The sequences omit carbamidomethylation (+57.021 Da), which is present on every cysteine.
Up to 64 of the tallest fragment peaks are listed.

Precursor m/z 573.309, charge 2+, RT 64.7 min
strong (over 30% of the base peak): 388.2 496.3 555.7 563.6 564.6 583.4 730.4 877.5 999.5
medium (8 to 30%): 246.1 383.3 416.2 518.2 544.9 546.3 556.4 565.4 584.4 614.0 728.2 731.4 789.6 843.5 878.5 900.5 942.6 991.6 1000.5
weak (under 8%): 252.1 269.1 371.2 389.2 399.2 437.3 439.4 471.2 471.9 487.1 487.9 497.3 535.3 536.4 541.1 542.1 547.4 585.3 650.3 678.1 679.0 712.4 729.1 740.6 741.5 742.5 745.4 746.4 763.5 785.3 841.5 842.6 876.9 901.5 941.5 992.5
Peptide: GPNFFSLHVK - 0.99
Modifications: none
Explained intensity: 69%
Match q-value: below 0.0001
Protein: Ferritin/DPS domain-containing protein (NWMN_2043, A0A0H3KI14)
Protein's organism: Staphylococcus aureus
Residues the ladder does not order: none
Identified fragments:
  246.1 y2
  383.3 y3
  496.3 y4
  583.4 y5
  730.4 y6
  877.5 y7
  439.4 y7^2
  991.6 y8
  544.9 y9^2
  269.1 b3
  416.2 b4
  650.3 b6
  763.5 b7
  900.5 b8
  999.5 b9
  712.4 y6-18
  252.1 b3-17
  399.2 b4-17
  546.3 b5-17
  745.4 b7-18
  746.4 b7-17
  388.2 a4
  535.3 a5
  564.6 p-18^2
  497.3 y4 13C
  547.4 b5-17 13C
  584.4 y5 13C
  731.4 y6 13C
  878.5 y7 13C
  901.5 b8 13C
  992.5 y8 13C
  1000.5 b9 13C

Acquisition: The sample derives from Staphylococcus aureus subsp. aureus str. Newman. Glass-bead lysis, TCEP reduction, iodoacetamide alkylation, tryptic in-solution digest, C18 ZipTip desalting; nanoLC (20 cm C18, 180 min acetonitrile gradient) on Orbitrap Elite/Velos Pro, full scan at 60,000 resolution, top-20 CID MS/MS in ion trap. The peptides result from digestion with trypsin. Precursor fragmentation: CID. Fragment m/z values are accurate only to about 0.5.